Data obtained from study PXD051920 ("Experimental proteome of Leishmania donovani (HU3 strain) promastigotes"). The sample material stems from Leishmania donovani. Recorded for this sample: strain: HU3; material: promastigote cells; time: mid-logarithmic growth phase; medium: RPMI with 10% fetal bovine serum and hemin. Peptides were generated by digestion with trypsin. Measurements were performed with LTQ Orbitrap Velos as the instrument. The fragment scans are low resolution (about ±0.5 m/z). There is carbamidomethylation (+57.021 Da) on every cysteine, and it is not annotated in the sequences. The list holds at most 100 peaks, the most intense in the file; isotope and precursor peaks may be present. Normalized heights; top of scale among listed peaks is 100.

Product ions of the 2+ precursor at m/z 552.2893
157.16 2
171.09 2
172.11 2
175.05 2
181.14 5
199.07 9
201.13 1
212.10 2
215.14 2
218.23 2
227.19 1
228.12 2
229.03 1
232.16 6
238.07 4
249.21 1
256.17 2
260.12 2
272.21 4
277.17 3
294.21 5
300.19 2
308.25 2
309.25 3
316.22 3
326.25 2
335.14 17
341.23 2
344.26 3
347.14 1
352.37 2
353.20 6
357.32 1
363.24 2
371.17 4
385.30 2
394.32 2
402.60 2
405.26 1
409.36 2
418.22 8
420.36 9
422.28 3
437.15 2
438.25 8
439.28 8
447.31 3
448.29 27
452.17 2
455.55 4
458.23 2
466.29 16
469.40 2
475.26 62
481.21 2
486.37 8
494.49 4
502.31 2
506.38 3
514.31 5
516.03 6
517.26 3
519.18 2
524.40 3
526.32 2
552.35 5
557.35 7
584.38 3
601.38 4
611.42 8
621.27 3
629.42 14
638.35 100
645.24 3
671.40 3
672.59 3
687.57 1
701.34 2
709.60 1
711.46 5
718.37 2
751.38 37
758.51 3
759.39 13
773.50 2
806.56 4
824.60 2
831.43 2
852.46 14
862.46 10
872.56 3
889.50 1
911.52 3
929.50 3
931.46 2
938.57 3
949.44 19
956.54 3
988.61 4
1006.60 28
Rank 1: PGPTLYGWGR (prob. 0.99)
PTMs: none | Chemical formula: C52H74N14O13 | Calculated mass: 1102.5560 Da | Precursor mass error: +7.3 ppm | Backbone bonds with an ion: 9 of 9 | From protein: Hypothetical_protein_conserved (CGC20_0865, A0A3S7X8W1) | Location: 18-27 | Protein's organism: Leishmania donovani | Neutral mass: 1102.564 Da | Stretches of unproven order: none
Explained peaks: 638.35 is y5, 475.26 is y4, 751.38 is y6, 1006.60 is y9, 448.29 is b5-H2O, 949.44 is y8, 335.14 is b4-H2O, 466.29 is b5, 852.46 is y7, 629.42 is b6, 611.42 is b6-H2O, 438.25 is a5, 418.22 is y3, 232.16 is y2, 353.20 is b4, 988.61 is y9-H2O, 601.38 is a6, 929.50 is b9, 911.52 is b9-H2O, 621.27 is y5-NH3, 872.56 is b8, 458.23 is y4-NH3